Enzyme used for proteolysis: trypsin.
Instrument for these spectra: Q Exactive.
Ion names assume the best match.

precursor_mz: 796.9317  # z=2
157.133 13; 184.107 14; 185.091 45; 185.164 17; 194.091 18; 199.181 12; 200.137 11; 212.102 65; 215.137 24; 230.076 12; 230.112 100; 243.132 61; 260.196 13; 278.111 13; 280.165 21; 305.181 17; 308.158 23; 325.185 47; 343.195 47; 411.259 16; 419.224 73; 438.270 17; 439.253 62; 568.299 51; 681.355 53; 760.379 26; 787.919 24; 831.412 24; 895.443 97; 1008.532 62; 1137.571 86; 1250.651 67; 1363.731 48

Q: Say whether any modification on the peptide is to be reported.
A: Nope.

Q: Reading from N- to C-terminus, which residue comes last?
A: K (lysine).

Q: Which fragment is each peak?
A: 305.181 y_3 | 419.224 y_4 | 681.355 y_6 | 895.443 y_8 | 1008.532 y_9 | 1137.571 y_10 | 1250.651 y_11 | 1363.731 y_12 | 230.112 b_2 | 343.195 b_3 | 200.137 y_2-H2O | 212.102 b_2-H2O | 325.185 b_3-H2O | 438.270 b_4-H2O | 439.253 b_4-NH3 | 568.299 b_5-NH3 | 787.919 precursor-H2O(2+) | 215.137 internal TL | 243.132 internal LE

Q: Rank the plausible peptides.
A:
* QTLLELVDYVNSAK, probability 99%

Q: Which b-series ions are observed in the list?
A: b2 and b3.